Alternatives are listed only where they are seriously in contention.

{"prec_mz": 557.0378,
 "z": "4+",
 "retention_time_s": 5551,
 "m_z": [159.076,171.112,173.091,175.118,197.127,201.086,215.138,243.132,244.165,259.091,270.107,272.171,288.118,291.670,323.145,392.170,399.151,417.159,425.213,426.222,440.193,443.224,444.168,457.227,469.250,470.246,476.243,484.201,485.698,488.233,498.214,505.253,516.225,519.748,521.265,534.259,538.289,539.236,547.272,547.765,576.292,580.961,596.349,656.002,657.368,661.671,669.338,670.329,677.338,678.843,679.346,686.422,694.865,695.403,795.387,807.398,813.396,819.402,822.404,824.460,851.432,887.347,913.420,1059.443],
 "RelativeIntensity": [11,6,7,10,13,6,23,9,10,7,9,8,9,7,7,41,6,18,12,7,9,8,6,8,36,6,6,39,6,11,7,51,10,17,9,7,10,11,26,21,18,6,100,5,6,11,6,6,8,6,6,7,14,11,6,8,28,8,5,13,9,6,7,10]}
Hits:
1. EILETHNPPK[Carbamidomethyl]GTPGDLGAGHK (prob. 0.35)
Measured neutral mass: 2224.122 Da
Ions assigned: y11^2+ (505.253), y5 (469.250), b15-H2O^2+ (813.396), y16^3+ (547.272), a2 (215.138), y14^2+ (694.865), y19^3+ (661.671), internal-PGD (270.107), y9 (851.432), b2 (243.132), b7-H2O (819.402), y9^2+ (426.222), internal-GAGH (323.145), y6^2+ (291.670), y17^3+ (580.961), y7-H2O (679.346), b12-H2O^2+ (678.843), b15^2+ (822.404)

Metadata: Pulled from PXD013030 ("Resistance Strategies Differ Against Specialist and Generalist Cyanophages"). The sample: organism: Synechococcus; treatment: cyanophage infection. For digestion, trypsin was used. Note that the data were acquired on Q Exactive with HCD fragmentation.